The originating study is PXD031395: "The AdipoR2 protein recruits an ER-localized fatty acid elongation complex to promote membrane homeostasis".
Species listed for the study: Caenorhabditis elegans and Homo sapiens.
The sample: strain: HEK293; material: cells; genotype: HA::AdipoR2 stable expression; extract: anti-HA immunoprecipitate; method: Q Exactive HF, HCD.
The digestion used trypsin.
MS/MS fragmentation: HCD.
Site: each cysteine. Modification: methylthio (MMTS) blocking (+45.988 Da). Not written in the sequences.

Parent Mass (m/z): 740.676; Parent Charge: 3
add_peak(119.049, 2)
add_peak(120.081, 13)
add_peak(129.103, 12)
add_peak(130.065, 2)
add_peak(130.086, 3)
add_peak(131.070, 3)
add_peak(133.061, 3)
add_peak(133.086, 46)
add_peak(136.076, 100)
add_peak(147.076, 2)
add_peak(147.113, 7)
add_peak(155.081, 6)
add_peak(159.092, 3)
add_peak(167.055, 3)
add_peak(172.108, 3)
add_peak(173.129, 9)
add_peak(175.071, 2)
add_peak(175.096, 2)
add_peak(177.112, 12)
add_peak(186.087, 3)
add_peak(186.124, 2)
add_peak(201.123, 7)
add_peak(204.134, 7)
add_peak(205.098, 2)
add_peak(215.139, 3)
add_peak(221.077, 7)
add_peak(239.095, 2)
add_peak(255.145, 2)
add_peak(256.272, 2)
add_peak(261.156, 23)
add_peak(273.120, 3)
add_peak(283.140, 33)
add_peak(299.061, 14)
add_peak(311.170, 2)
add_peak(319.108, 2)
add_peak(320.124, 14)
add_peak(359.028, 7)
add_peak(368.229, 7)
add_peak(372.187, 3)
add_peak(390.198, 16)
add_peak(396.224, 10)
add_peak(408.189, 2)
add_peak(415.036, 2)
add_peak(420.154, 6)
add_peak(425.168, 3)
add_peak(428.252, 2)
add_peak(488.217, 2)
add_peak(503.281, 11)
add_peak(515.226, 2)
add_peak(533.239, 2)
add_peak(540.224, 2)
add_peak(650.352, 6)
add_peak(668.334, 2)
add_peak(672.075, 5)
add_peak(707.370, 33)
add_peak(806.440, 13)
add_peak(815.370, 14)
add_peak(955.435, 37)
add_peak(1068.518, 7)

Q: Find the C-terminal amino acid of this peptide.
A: Lysine (K)

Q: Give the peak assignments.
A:
147.11 → y1 +K
204.13 → y2 +G
261.16 → y3 +G
390.20 → y4 +E
503.28 → y5 +L
650.35 → y6 +F
707.37 → y7 +G
806.44 → y8 +V
955.44 → y9 +C
1068.52 → y10 +I
175.07 → b2 +SS
129.10 → y1-H2O
130.09 → y1-NH3
186.12 → y2-H2O
372.19 → y4-H2O
320.12 → b3-H2O
147.08 → a2
155.08 → internal-PG
186.09 → internal-GQ
205.10 → internal-GF
215.14 → internal-IT
273.12 → internal-TGN
283.14 → internal-PGQ
319.11 → internal-GNM(ox)
396.22 → internal-PGQI
420.15 → internal-TGNM(ox)
120.08 → immonium F
136.08 → immonium Y

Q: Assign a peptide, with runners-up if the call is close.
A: SSYPGQITGNM(ox)ICVGFLEGGK
Confidence: 0.98

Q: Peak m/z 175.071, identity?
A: mz=175.071; ion=b2; description=the first 2 residues (SS), charge 1+

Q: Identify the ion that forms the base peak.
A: The identity of the m/z 136.076 peak is immonium Y: the immonium ion of tyrosine.